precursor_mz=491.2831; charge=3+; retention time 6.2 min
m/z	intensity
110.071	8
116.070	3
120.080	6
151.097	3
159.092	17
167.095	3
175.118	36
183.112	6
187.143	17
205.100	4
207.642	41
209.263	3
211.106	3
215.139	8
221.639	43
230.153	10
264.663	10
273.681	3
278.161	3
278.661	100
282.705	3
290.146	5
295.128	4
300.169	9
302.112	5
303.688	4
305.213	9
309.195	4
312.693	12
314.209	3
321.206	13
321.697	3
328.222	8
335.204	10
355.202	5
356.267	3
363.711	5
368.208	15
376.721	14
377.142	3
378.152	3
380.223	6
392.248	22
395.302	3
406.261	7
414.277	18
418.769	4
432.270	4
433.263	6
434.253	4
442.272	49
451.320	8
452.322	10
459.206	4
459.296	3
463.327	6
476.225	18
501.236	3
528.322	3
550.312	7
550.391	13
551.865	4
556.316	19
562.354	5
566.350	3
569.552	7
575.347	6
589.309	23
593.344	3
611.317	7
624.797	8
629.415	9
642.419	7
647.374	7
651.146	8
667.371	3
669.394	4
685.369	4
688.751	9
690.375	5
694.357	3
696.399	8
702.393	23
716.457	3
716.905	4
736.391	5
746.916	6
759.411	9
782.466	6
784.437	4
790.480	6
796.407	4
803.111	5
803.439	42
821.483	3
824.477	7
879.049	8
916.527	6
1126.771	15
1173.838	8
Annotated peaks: 175.118 [y1]; 290.146 [y2]; 476.225 [y3]; 589.309 [y4]; 702.393 [y5]; 803.439 [y6]; 916.527 [y7]; 442.272 [b1]; 221.639 [b1++]; 556.316 [b2]; 278.661 [b2++]; 669.394 [b3]; 335.204 [b3++]; 685.369 [y5-NH3]; 376.721 [b4-H2O++]; 433.263 [b5-H2O++]; 414.277 [a1]; 528.322 [a2]; 187.143 [int. IT-CO]; 215.139 [int. IT]; 300.169 [int. LW]; 302.112 [int. WD]; 328.222 [int. ITL]; 110.071 [immonium H]; 159.092 [immonium W]; 305.213 [tag ion]
Match: [TMTpro]-HNITLLWDR (0.99)
Chemical formula: C61[13C]7H107N17[15N]2O17
Mass error: +0.5 ppm
Matched intensity: 51%
Protein match: Mitochondrial disaggregase (CLPB, Q9H078)
Measured neutral mass: 1470.827 Da

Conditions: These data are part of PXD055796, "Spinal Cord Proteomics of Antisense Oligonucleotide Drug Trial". The sample material stems from Homo sapiens. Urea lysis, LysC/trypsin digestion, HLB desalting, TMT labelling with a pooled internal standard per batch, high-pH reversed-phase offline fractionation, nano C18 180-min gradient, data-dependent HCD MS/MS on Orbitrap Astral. Experimental condition: run type: fraction series; material: spinal cord tissue; extract: high-pH reversed-phase peptide fraction; fraction: 05. Enzyme: trypsin. The peptide ions were fragmented by HCD; the mass spectrometer was Orbitrap Astral.